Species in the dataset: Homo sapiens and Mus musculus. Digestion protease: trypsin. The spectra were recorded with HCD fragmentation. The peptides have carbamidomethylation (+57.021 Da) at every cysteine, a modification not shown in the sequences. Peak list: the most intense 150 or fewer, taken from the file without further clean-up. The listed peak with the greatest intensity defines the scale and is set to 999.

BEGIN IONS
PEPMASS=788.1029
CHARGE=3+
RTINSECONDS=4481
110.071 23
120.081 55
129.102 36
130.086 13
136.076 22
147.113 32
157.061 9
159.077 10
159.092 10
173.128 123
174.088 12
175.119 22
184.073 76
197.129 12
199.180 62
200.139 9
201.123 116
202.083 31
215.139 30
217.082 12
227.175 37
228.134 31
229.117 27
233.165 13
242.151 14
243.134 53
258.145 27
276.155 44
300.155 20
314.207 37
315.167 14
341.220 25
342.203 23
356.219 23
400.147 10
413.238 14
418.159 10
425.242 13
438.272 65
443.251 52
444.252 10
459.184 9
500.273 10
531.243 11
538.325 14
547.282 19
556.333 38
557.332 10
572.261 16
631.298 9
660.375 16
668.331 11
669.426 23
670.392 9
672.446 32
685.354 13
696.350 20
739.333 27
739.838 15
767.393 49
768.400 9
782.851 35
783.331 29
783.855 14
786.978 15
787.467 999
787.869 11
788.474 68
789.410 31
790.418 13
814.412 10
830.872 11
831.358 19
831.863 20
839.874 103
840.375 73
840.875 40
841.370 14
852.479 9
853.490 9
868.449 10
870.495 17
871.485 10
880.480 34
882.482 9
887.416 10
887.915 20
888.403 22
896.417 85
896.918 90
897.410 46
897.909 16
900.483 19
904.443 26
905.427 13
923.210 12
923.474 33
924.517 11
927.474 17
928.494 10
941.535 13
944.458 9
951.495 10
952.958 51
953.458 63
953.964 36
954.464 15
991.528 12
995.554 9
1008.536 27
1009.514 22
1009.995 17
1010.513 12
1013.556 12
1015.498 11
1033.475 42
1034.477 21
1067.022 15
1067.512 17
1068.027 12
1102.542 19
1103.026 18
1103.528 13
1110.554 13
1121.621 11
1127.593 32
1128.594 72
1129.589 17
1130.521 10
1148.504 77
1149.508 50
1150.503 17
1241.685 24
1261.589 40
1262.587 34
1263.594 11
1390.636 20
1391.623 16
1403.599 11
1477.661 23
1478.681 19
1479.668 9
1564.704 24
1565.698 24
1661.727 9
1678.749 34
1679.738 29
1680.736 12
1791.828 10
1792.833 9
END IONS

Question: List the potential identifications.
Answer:
- FLGPDGSLLLDLLQLAEEPPPK	99%

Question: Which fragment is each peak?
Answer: imm(F) at 120.081 | y1-H2O at 129.102 | y1-NH3 at 130.086 | y1 at 147.113 | a2 at 233.165 | y3 at 341.220 | y4 at 438.272 | y6 at 696.350 | y7 at 767.393 | y7 iso1 at 768.400 | y8 at 880.480 | b9-H2O at 882.482 | b9 at 900.483 | b10-H2O at 995.554 | y9 at 1008.536 | y10 at 1121.621 | b11 at 1128.594 | b11 iso1 at 1129.589 | b12 at 1241.685